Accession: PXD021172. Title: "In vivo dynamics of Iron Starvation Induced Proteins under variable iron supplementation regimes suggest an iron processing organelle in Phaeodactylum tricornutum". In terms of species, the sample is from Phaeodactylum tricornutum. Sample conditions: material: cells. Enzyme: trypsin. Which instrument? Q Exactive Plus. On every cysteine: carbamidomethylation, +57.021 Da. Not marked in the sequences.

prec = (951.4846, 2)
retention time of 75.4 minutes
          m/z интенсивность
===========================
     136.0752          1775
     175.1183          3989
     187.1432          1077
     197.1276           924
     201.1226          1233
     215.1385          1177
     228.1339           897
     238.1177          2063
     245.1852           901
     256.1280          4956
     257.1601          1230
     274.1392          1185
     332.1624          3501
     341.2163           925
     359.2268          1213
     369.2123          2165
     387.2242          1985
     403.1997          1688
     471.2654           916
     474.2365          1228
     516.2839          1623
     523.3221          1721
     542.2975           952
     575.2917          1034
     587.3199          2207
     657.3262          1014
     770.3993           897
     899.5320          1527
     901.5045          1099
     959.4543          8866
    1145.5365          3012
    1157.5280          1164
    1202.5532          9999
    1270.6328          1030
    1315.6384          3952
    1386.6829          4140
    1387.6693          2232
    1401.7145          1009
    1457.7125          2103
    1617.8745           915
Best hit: LAM[+15.9949]LAALGWPASEVWDR (99%)
Formula: C87H132N22O24S; Monoisotopic mass: 1900.9506 Da; Mass error: +2.2 ppm; Share of listed intensity explained: 64%; Bonds covered: 9 of 16; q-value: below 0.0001; Protein: Protein fucoxanthin chlorophyll a/c protein (Lhcr10, B7GCV9)
Identified fragments:
mz,ion
175.1183,y1
238.1177,internal-PAS-H2O
256.1280,internal-PAS
332.1624,b3
403.1997,internal-AM[+15.9949]LA
516.2839,b5
523.3221,b6-CH4SO
575.2917,y4
587.3199,b6
959.4543,y8
1145.5365,y9
1202.5532,y10
1315.6384,y11
1386.6829,y12
1457.7125,y13